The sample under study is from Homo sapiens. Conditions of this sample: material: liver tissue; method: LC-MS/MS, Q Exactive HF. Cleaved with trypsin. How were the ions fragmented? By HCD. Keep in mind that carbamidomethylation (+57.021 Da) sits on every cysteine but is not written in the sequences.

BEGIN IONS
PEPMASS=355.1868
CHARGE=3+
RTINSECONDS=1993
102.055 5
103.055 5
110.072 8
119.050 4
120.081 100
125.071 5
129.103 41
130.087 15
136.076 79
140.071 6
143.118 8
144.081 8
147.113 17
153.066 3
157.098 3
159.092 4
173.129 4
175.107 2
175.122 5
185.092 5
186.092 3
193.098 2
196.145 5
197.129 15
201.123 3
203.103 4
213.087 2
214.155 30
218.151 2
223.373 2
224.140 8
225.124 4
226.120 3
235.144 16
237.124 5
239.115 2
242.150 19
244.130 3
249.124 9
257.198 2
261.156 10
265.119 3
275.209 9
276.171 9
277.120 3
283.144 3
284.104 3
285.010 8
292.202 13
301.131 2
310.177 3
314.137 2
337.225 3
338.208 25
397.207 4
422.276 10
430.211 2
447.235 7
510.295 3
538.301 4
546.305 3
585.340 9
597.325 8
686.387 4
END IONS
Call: FETTYFKK, probability 0.99
Modified residues: none
Formula: C52H74N10O14
Mass error: -0.0 ppm
Bond coverage: 6 of 7
Protein: Acetyl-coenzyme A synthetase, cytoplasmic (ACSS2, Q9NR19)
Protein's organism: Homo sapiens
Labelled peaks: imm. E at 102.055 | imm. F at 120.081 | y1-18 at 129.103 | y1-17 at 130.087 | imm. Y at 136.076 | y1 at 147.113 | int(TT-28) at 175.107 | int(TT-18) at 185.092 | int(TT) at 203.103 | int(TY-28) at 237.124 | a2 at 249.124 | y2-18 at 257.198 | int(TY) at 265.119 | y2 at 275.209 | int(FK) at 276.171 | b2 at 277.120 | y3 at 422.276 | y4 at 585.340 | y5 at 686.387